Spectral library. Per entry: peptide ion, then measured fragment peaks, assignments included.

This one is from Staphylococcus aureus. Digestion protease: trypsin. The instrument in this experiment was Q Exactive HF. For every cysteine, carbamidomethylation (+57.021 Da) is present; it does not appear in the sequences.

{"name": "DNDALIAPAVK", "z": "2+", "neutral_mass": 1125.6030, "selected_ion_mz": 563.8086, "ions": [[86.097,100,"imm(L/I)"],[110.072,31],[284.172,25],[714.393,23],[318.145,17],[237.135,17],[266.161,16],[284.197,14],[171.113,13],[136.076,12],[414.271,11,"y4+"],[129.102,11,"y1-H2O+"],[104.053,10],[251.151,9],[147.113,9,"y1+"],[568.288,9],[84.081,8,"imm(K-NH3)"],[166.061,8],[156.077,8],[403.234,7],[540.293,7],[350.219,7],[345.104,7,"b3+"],[223.155,7],[431.229,6],[169.097,6],[217.137,6],[230.077,6,"b2+"],[120.081,6],[357.701,5],[169.134,5],[155.082,5],[130.087,5,"y1-NH3+"],[239.176,5],[143.118,5],[464.262,5],[586.298,5],[268.166,5,"int PAV"],[220.108,5],[397.256,4],[485.309,4,"y5+"],[617.341,4],[845.433,4],[246.181,4,"y2+"],[88.040,4,"a1+"],[185.056,3],[393.188,3],[339.239,3],[347.183,3],[696.383,3],[209.129,3],[328.078,3,"b3-NH3+"],[248.151,3],[175.119,3],[228.134,3],[187.144,3],[213.712,3],[240.134,3,"int APA"],[598.391,3,"y6+"],[209.140,3],[365.193,2],[560.320,2],[84.045,2],[327.203,2]]}
Certainty: very high